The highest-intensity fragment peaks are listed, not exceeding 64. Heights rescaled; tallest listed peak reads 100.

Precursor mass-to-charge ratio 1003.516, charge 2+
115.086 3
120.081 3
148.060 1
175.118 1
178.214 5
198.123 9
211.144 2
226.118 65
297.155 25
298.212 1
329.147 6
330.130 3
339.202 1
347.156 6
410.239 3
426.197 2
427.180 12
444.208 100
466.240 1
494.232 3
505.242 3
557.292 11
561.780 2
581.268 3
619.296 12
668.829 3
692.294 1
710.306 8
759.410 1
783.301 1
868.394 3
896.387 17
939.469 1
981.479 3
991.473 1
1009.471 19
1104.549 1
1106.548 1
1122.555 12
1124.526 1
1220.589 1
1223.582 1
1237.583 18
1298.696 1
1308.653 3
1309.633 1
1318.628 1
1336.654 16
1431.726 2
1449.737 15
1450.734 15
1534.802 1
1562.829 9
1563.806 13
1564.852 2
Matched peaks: y1 at 148.060, y3 at 347.156, y4 at 444.208, y5 at 557.292, b5 at 494.232, b6 at 581.268, b7 at 710.306, b8 at 896.387, b9 at 1009.471, b9++ at 505.242, b10 at 1122.555, b10++ at 561.780, b11 at 1237.583, b11++ at 619.296, b12 at 1336.654, b12++ at 668.829, b13 at 1449.737, b14 at 1562.829, y3-H2O at 329.147, y3-NH3 at 330.130, y4-H2O at 426.197, y4-NH3 at 427.180, b7-H2O at 692.294, b10-H2O at 1104.549, b13-H2O at 1431.726, a5 at 466.240, a8 at 868.394, a9 at 981.479, a12 at 1308.653, internal PQ-CO at 198.123, internal LP at 211.144, internal PQ at 226.118, internal PQA at 297.155, internal LPQ at 339.202, internal LPQA at 410.239, b13 isotope at 1450.734
Proposed peptides: {"IAGDHSEWLIDVLLPQAE": 0.99}
Modified residues: none
Calculated monoisotopic mass: 2005.0157 Da
Explained intensity: 91%
Cleavages seen: 12 of 17
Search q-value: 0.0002
Measured neutral mass: 2005.017 Da
Cleavage: one end was not made by the enzyme
Residues the ladder does not order: I1-H5, Q16-A17

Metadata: Experimental condition: run type: standard; material: synthetic tryptic peptide pool. The mass spectrometer used was Orbitrap Fusion ETD, with HCD as the fragmentation method. The peptides are synthetic standards.